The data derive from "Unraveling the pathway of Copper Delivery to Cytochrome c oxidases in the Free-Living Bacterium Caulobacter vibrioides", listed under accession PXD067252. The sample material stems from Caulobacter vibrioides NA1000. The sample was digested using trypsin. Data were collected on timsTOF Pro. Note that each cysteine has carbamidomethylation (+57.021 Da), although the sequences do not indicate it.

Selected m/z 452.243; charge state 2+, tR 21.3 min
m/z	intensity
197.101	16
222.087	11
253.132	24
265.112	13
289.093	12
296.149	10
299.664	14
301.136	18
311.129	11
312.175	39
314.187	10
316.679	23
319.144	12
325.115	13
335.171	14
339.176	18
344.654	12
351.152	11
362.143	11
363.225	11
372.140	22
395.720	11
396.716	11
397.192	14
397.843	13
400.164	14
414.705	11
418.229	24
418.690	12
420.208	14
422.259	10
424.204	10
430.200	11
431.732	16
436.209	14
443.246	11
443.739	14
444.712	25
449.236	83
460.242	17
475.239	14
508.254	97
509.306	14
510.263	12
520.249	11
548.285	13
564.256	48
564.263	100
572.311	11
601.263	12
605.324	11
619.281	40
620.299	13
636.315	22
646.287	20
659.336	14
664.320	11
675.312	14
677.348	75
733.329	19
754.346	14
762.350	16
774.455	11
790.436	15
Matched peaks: 312.175 = y2; 339.176 = y5++; 395.720 = y6++; 449.236 = y3; 564.263 = y4; 659.336 = y5-H2O; 677.348 = y5; 790.436 = y6
Sequence: (+42.01)-ALLDHHR, probability 0.99
Modifications: acetylation on the N-terminus
Bonds covered: 5 of 6
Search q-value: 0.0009
Source protein: Uncharacterized protein (CCNA_01120, A0A0H3C8P6)
Location: 2-8
Neutral mass: 902.471 Da
Residues the ladder does not order: H6-R7